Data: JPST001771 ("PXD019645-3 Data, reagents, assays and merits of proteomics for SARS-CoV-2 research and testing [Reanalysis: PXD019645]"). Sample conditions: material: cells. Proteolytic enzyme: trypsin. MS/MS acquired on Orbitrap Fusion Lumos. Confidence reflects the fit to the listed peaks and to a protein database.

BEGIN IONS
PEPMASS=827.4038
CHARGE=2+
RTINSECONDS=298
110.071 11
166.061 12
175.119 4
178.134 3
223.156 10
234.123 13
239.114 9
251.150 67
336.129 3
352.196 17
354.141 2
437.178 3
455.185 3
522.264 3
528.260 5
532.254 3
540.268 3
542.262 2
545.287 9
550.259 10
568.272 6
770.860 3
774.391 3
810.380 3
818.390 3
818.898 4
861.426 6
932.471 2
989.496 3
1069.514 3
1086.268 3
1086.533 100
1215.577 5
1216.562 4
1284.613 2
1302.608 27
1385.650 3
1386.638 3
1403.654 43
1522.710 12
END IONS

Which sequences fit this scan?
LHTSEPGASTQPLC[+57.0215]R
Certainty: 99%

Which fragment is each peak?
* 175.12 = y1
* 545.29 = y4
* 774.39 = y6
* 861.43 = y7
* 1086.53 = y10
* 1215.58 = y11
* 1302.61 = y12
* 1403.65 = y13
* 770.86 = y14++
* 251.15 = b2
* 352.20 = b3
* 568.27 = b5
* 528.26 = y4-NH3
* 1069.51 = y10-NH3
* 1385.65 = y13-H2O
* 1386.64 = y13-NH3
* 1522.71 = y14-H2O
* 550.26 = b5-H2O
* 223.16 = a2
* 818.39 = p-H2O++
* 239.11 = internal HT
* 455.19 = internal HTSE
* 110.07 = Imm-H
* 818.90 = p-H2O++ 13C